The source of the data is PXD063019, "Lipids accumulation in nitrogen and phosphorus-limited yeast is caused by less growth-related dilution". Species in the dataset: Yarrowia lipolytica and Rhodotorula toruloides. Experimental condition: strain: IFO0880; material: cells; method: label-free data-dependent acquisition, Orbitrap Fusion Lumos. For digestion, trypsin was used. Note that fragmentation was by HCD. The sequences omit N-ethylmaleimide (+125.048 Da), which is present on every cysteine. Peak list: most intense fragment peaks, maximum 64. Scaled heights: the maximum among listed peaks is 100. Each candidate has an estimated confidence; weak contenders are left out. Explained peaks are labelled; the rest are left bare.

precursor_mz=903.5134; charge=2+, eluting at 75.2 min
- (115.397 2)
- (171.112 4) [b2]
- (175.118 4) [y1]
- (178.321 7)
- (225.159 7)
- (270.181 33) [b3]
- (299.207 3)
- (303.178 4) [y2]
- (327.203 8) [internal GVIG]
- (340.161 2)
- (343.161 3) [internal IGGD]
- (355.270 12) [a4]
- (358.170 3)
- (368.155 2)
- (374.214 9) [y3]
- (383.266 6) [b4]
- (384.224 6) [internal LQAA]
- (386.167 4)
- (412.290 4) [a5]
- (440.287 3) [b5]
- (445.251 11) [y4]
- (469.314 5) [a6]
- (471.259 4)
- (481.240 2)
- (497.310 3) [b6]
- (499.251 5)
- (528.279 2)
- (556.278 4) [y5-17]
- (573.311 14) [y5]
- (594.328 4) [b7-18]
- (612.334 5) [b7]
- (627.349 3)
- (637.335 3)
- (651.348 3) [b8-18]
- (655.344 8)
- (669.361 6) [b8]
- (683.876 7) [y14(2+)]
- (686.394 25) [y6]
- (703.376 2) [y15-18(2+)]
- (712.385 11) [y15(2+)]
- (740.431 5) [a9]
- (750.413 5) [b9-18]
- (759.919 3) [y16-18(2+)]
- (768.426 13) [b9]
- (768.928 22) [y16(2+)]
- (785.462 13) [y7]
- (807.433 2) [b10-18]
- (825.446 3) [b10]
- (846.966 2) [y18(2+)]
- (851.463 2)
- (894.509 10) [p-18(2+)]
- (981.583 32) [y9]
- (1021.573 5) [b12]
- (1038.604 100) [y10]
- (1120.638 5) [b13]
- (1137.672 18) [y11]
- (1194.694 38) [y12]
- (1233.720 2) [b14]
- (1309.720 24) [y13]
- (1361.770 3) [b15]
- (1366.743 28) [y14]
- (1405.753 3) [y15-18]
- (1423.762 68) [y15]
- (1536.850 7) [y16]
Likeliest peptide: IGVIGGDGVGPVVLQAAQR
Match confidence: 0.99
Chemical formula: C79H136N24O24 | Calculated mass: 1805.0159 Da | Precursor mass error: -2.0 ppm | Matched intensity: 91% | Cleavages seen: 17 of 18 | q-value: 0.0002